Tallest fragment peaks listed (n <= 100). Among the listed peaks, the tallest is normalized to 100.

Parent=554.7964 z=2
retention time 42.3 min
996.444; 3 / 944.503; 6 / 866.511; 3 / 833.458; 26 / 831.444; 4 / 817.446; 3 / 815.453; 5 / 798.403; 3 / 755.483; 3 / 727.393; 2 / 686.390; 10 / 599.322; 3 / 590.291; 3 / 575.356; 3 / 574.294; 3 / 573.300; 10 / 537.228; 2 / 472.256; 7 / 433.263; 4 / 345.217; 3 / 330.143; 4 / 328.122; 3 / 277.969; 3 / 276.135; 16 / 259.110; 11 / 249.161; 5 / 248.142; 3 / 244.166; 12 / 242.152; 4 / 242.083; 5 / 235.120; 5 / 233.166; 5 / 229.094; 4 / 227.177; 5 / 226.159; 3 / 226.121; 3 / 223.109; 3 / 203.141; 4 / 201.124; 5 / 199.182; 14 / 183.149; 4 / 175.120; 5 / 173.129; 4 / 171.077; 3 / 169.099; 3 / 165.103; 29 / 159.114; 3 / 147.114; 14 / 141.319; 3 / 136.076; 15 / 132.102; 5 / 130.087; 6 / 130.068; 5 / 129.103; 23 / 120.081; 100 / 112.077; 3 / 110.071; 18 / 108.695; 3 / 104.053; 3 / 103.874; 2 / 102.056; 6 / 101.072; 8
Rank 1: FQFLNNTPK
Confidence: 0.99
PTMs: none
Mass error: +6.3 ppm
Matched intensity: 55%
Cleavages seen: 6 of 8
From protein: Mitochondrial MYO2 receptor-related protein 1 (MMR1, Q06324)
Protein positions: 87-95
Observed mass: 1107.578 Da
Fragment matches: y_1+ (147.114) | y_2+ (244.166) | y_3+ (345.217) | y_5+ (573.300) | y_6+ (686.390) | y_7+ (833.458) | b_2+ (276.135) | y_1-H2O+ (129.103) | y_1-NH3+ (130.087) | y_2-H2O+ (226.159) | y_7-H2O+ (815.453) | y_8-NH3+ (944.503) | y_8-H2O++ (472.256) | b_2-NH3+ (259.110) | a_2+ (248.142) | internal NN (229.094) | internal NNT (330.143) | immonium Q (101.072) | immonium F (120.081)

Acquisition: Species: Saccharomyces cerevisiae. Recorded for this sample: material: mitochondria; genotype: fmp40 deletion; method: Orbitrap Exploris 480, DDA positive mode. Proteins were digested with trypsin. Note that fragmentation was by HCD.